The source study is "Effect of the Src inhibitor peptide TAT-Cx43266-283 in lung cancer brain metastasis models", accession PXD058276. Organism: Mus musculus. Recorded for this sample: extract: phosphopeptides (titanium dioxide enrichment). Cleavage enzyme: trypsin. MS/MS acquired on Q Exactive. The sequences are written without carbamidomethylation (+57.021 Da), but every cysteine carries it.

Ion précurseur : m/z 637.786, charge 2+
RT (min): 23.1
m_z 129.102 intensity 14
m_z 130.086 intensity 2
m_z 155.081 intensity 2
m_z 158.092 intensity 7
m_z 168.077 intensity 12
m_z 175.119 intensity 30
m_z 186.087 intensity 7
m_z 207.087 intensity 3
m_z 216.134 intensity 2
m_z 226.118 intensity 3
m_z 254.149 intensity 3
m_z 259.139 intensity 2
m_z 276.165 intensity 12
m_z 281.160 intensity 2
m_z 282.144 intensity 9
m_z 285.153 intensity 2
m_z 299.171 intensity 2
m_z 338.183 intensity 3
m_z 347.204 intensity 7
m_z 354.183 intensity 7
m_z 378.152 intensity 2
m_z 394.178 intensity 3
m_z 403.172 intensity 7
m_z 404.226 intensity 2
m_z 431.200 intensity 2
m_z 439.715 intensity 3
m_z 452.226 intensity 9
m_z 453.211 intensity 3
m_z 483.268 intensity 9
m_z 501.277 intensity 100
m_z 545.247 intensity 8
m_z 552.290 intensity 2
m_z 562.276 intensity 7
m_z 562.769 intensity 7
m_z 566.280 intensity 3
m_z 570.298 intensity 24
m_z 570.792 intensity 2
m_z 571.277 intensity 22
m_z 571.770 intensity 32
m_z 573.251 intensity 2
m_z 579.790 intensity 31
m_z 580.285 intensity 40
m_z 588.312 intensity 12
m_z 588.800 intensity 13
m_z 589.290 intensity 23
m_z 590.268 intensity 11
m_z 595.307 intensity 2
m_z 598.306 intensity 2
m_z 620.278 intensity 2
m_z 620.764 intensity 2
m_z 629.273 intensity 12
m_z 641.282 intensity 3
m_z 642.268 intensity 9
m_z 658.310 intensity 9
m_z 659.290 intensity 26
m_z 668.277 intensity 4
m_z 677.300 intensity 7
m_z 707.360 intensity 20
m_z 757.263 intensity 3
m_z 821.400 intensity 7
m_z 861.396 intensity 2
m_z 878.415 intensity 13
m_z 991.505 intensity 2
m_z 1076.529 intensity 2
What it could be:
1. QGLGNHS[Phospho]PGATR - 99%
Modified residues: phosphorylation on S7
Calculated mass: 1273.5565 Da
Share of listed intensity explained: 59%
From protein: Amyloid beta A4 precursor protein-binding family B member 1-interacting protein (Apbb1ip, Q8R5A3)
Neutral mass: 1273.557 Da
Fragment ions: [(175.119, "y1"), (276.165, "y2"), (347.204, "y3"), (404.226, "y4"), (501.277, "y5"), (668.277, "y6"), (403.172, "y7²⁺"), (545.247, "y10²⁺"), (186.087, "b2"), (299.171, "b3"), (259.139, "y2-NH3"), (483.268, "y5-H2O"), (570.298, "y6-H3PO4"), (707.360, "y7-H3PO4"), (354.183, "y7-H3PO4²⁺"), (821.400, "y8-H3PO4"), (878.415, "y9-H3PO4"), (439.715, "y9-H3PO4²⁺"), (991.505, "y10-H3PO4"), (168.077, "b2-H2O"), (281.160, "b3-H2O"), (282.144, "b3-NH3"), (338.183, "b4-H2O"), (452.226, "b5-H2O"), (453.211, "b5-NH3"), (589.290, "b6-H2O"), (590.268, "b6-NH3"), (757.263, "b7-NH3"), (158.092, "a2"), (588.800, "precursor-H3PO4²⁺"), (629.273, "precursor-NH3²⁺"), (155.081, "internal PG"), (226.118, "internal PGA")]